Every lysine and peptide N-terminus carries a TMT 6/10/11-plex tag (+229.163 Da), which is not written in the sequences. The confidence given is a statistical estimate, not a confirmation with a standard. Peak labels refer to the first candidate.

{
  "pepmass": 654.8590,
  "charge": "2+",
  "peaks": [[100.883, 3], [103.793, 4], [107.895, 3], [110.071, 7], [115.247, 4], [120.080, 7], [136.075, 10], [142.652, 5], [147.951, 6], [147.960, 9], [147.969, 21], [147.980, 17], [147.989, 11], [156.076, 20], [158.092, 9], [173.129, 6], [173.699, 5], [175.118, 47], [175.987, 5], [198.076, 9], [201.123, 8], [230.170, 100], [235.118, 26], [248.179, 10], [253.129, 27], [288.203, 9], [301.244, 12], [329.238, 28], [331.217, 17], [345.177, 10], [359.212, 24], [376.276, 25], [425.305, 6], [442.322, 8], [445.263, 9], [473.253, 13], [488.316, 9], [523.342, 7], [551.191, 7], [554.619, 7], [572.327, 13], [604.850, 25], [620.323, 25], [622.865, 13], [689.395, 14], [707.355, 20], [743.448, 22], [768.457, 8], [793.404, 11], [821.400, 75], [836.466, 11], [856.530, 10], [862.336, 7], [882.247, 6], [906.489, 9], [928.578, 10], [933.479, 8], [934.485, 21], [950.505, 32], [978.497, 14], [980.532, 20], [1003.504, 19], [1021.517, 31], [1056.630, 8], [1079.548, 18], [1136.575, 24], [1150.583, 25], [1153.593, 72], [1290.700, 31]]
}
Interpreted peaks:
175.118	y1 +R
288.203	y2 +L
488.316	y4 +IS
689.395	y6 +SN
836.466	y7 +F
950.505	y8 +N
359.212	b1 +E
473.253	b2 +N
620.323	b3 +F
707.355	b4 +S
821.400	b5 +N
934.485	b6 +I
1021.517	b7 +S
158.092	y1-NH3
933.479	y8-NH3
1003.504	b7-H2O
331.217	a1
445.263	a2
793.404	a5
906.489	a6
120.080	immonium F
230.170	cleaved tag
First choice: ENFSNISLR - 0.99
Modified residues: only the fixed ones; Formula: C54[13C]4H94N15[15N]O18; Error: -0.2 ppm; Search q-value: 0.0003; Observed mass: 1307.703 Da; Stretches of unproven order: none

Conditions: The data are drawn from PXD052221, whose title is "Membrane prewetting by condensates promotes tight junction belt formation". Species sampled: Canis lupus familiaris. Conditions of this sample: strain: MDCK-II. Proteins were proteolysed with trypsin. Data acquired on Orbitrap Fusion Lumos.